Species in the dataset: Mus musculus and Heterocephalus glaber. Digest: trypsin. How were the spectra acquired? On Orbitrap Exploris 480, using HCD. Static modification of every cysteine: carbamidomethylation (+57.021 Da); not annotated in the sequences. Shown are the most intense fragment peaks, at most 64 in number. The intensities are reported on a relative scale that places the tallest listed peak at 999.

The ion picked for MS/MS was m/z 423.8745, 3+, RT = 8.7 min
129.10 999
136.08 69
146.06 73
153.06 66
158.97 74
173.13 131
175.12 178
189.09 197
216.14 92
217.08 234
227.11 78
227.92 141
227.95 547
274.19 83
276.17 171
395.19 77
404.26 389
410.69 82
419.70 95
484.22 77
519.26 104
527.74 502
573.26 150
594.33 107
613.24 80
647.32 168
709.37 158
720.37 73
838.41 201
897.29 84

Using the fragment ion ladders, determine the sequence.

The precursor m/z of 423.8745 at charge 3+ translates to a neutral mass of 1268.602 Da.

y series, read from the C-terminus, starting from water plus a proton (19.018):
y1 175.12: +156.10 = R
y2 276.17: +101.05 = T
y3 404.26: +128.09 = K
y4 594.33: +190.07 = W(+3.99)
y5 709.37: +115.04 = D
y6 838.41: +129.04 = E
Taking the last y ion from MH+ leaves 431.20 = residues not identified by this step

These singly charged ions give only part of the sequence: [gap 431.20]EDW[Trp->Kynurenin]KTR.

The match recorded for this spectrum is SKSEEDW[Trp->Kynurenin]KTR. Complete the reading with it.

Gap 431.20 -> SKSE (431.202)
Total: 1268.600 Da calculated, 1268.602 Da from the precursor.

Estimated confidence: fairly confident
Annotated peaks: 175.12 = y1 | 216.14 = b2 | 276.17 = y2 | 404.26 = y3 | 410.69 = y6-H2O²⁺ | 419.70 = y6²⁺ | 484.22 = y7²⁺ | 527.74 = y8²⁺ | 594.33 = y4 | 709.37 = y5 | 838.41 = y6